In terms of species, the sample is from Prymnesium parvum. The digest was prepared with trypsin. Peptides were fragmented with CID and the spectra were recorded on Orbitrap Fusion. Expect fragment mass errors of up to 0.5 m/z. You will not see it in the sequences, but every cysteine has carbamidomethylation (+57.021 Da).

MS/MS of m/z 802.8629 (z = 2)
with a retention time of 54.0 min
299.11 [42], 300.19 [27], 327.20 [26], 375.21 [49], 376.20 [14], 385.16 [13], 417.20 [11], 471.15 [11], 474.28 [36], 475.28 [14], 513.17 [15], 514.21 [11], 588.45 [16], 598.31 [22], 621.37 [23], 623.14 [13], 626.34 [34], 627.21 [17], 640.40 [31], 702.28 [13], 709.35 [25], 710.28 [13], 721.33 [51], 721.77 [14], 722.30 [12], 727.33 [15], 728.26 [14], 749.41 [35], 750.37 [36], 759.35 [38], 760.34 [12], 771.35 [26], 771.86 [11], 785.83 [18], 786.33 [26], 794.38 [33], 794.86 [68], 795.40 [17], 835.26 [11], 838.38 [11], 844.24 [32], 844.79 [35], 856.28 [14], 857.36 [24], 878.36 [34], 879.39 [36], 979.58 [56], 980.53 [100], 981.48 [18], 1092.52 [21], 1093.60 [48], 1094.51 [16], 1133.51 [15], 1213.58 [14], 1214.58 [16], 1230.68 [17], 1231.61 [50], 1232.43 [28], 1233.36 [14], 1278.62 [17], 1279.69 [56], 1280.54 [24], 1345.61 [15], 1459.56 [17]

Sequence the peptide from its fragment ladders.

Charge 2+ and m/z 802.8629 put the neutral mass of the precursor at 1603.711 Da.

y ions in order from the C-terminus, measured from water plus a proton (19.018):
y? 375.21: +356.19 = a gap (residues unknown)
y? 474.28: +99.07 = V
y? 621.37: +147.09 = possibly F, or M(+15.99)
y? 749.41: +128.04 = K/Q
y? 878.36: +128.95 = E
y? 979.58: +101.22 = T
y? 1092.52: +112.94 = L/I
y? 1278.62: +186.10 = a gap that may be W, or A + D, or E + G, or S + V (this step gives no order)
From the last y ion to the whole peptide (MH+): 326.10 = possibly Y + Y

The b series is read from the N-terminus and starts from a proton (1.007):
b2 327.20: +326.19 = possibly Y + Y
b? 513.17: +185.97 = a gap that may be W, or A + D, or E + G, or S + V (this step gives no order)
b? 626.34: +113.17 = L/I
b? 727.33: +100.99 = T
b? 856.28: +128.95 = E
b? 1230.68: +374.40 = a gap (residues unknown)
From the last b ion to the whole peptide (MH+, less water): 356.03 = a gap (residues unknown)

That gives <326.19><185.97>LTE(K/Q)<147.09>V<356.19>; these steps do not settle the rest. Mass does not tell L from I, so L stands for either.

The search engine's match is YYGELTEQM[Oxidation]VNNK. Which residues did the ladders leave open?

326.19 Da is YY, whose residues add up to 326.127.
185.97 Da is GE, whose residues add up to 186.064.
147.09 Da is M[Oxidation], whose residues add up to 147.035.
356.19 Da is NNK, whose residues add up to 356.181.
The whole peptide comes to 1603.719 Da, against 1603.711 measured.

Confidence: very strong, 99%
Interpreted peaks:
375.21: y3
474.28: y4
621.37: y5
749.41: y6
878.36: y7
979.58: y8
1092.52: y9
1278.62: y11
721.33: y12 2+
327.20: b2
513.17: b4
626.34: b5
727.33: b6
856.28: b7
1230.68: b10
709.35: b6-H2O
838.38: b7-H2O
1213.58: b10-NH3
299.11: a2
598.31: a5
376.20: y3 M+1
475.28: y4 M+1
627.21: b5 M+1
710.28: b6-H2O M+1